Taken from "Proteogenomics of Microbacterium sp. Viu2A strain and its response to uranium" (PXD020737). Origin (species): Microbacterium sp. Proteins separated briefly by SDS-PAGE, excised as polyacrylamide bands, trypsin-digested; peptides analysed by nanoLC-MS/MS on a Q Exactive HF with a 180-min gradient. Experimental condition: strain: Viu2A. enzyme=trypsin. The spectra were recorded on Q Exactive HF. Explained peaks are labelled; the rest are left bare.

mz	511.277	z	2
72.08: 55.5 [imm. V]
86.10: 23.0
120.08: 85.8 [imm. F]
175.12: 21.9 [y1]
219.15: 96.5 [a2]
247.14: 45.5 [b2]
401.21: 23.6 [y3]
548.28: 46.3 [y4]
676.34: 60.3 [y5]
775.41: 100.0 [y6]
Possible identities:
1. VFVQFPER | very high, 99%
Cleavages seen: 5 of 7 | Precursor neutral mass: 1020.539 Da | Order not shown by the fragments: V1-F2, P6-E7